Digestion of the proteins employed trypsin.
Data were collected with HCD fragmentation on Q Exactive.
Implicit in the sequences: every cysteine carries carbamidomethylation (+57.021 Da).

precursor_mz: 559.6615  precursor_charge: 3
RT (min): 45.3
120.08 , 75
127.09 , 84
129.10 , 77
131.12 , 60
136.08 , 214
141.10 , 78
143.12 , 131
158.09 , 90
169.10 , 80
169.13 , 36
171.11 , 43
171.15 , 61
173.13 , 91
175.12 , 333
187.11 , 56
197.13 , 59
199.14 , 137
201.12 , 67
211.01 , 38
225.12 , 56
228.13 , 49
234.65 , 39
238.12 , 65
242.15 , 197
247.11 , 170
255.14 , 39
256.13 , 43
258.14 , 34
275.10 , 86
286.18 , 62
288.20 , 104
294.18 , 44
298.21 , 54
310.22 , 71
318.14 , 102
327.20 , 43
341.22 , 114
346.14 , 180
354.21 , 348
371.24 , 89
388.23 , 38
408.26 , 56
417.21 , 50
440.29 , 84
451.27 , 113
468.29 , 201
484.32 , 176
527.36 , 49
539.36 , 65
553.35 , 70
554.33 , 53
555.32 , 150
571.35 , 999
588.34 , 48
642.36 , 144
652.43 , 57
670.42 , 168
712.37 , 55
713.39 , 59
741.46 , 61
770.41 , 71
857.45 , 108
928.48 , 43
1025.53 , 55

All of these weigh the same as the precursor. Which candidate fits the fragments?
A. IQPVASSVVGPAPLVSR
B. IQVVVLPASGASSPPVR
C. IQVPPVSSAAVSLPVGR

B
The b and y ions that match come to 4 for A, 16 for B and 3 for C.

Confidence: 0.99
Fragment annotation: y_3-NH3 (354.21), y_1 (175.12), y_4 (468.29), b_2 (242.15), y_5 (555.32), y_6 (642.36), b_3 (341.22), y_4-NH3 (451.27), y_9 (857.45), y_1-NH3 (158.09), y_3 (371.24), b_4 (440.29), y_8 (770.41), b_5 (539.36), int PAS-H2O (238.12), y_7 (713.39), b_6 (652.43), b_2-NH3 (225.12), y_11 (1025.53), int VVV (298.21), int PPV (294.18), int QVV (327.20), int PAS (256.13), y_10 (928.48), y_4++ (234.65)